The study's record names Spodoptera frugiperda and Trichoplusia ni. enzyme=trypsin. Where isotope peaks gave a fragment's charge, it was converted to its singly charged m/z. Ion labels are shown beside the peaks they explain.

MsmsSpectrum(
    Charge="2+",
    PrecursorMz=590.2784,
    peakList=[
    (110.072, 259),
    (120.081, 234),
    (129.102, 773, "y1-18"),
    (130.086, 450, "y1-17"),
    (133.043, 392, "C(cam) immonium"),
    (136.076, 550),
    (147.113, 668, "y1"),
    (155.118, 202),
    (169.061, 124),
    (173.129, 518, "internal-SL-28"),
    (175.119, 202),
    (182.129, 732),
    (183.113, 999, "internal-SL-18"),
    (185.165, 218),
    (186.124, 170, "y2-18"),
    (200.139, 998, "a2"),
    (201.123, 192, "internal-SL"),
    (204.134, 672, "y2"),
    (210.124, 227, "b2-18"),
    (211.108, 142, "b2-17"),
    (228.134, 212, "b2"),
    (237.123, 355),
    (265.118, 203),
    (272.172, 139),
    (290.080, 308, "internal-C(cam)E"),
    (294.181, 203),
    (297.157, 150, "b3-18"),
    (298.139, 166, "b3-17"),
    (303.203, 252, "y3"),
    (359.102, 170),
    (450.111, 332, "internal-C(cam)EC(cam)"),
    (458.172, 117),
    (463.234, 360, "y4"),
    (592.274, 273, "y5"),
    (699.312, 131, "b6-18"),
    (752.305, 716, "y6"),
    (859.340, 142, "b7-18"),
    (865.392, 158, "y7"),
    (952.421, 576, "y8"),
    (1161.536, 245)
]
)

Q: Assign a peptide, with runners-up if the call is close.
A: {"QVSLC(cam)EC(cam)VGK": 0.99}

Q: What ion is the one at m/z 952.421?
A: m/z 952.421 represents y8, namely the last 8 residues (SLCECVGK), charge 1+.

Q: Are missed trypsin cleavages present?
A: No, none.

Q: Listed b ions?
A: b2.

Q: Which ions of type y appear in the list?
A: y1, y2, y3, y4, y5, y6, y7 and y8.